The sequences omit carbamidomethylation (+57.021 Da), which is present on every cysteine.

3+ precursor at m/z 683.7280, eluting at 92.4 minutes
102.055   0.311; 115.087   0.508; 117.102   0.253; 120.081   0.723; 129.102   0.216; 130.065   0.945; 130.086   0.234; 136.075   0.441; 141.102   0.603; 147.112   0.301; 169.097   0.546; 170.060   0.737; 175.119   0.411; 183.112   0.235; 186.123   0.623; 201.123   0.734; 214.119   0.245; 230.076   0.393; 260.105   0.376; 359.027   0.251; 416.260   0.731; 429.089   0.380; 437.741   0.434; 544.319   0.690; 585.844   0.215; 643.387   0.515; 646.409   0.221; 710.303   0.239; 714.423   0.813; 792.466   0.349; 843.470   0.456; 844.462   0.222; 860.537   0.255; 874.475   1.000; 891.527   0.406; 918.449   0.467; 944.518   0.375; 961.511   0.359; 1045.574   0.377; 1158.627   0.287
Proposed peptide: APPLVVNTVLTTEAVQGALR 99%
Mods: none
Elemental formula: C91H157N25O28
Precursor mass error: -0.4 ppm
Explained intensity: 37%
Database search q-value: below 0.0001
Precursor neutral mass: 2048.162 Da
Order not shown by the fragments: A1-P2, P3-T8, G17-L19
Explained peaks: y(7) 714.423 | y(4) 416.260 | y(5) 544.319 | a(2) 141.102 | b(2) 169.097 | y(6) 643.387 | y(8) 843.470 | y(1) 175.119 | b(9) 891.527 | y(10) 1045.574 | y(9) 944.518 | b(8) 792.466 | immonium E 102.055

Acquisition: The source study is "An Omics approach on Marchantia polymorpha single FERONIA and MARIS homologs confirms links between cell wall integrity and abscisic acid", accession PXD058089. Material from Marchantia polymorpha was analysed. The sample: run type: fraction series; material: thallus with rhizoids; pooled conditions: Tak-1, Tak-2, Mpfer-1, Mpmri-1; extract: strong cation exchange fractionation; fraction: SCX fraction 8. Proteolysis: trypsin. MS2 spectra: HCD, acquired on Q Exactive Plus.